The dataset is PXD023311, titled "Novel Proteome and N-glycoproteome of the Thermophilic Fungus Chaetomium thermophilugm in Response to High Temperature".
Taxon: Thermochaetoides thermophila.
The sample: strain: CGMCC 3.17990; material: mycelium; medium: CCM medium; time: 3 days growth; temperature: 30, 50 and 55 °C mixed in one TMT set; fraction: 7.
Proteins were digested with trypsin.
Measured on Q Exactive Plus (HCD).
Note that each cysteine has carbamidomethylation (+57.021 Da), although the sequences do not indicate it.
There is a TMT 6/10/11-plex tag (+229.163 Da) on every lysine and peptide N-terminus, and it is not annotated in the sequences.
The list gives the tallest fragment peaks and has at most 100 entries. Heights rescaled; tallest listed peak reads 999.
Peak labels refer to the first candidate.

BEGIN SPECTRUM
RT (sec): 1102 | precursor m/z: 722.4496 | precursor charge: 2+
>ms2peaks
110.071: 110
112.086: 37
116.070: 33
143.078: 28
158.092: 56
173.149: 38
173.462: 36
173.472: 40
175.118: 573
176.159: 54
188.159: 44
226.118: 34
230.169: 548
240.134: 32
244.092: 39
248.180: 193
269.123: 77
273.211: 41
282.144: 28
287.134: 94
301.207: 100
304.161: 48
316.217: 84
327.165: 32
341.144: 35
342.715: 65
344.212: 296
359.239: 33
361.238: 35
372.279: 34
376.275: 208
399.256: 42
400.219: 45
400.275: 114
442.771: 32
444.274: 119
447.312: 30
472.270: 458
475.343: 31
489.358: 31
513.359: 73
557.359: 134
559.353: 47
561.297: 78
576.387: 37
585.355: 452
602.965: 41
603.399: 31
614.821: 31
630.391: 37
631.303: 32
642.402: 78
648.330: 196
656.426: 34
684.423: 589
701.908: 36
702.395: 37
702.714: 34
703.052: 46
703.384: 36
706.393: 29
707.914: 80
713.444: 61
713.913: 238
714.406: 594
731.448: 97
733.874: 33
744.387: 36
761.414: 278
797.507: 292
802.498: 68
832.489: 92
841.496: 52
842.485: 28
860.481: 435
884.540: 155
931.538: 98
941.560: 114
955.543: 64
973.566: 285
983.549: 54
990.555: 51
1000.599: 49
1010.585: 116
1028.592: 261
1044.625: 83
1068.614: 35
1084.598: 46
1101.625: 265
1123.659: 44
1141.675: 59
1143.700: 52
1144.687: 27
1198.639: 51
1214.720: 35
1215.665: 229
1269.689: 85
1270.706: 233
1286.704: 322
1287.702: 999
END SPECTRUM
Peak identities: 376.275 [y1] | 489.358 [y2] | 603.399 [y3] | 802.498 [y5] | 931.538 [y6] | 1044.625 [y7] | 1143.700 [y8] | 301.207 [b1] | 400.275 [b2] | 513.359 [b3] | 642.402 [b4] | 713.444 [b5] | 841.496 [b6] | 955.543 [b7] | 1068.614 [b8] | 273.211 [a1] | 372.279 [a2] | 230.169 [cleaved tag]
Best candidate: AVIEAQNIK
Chance of being right: 0.90
PTMs: only the fixed ones
Elemental formula: C59[13C]8H116N14[15N]2O18
Share of listed intensity explained: 14%
Organism: Chaetomium thermophilum
Neutral mass: 1442.885 Da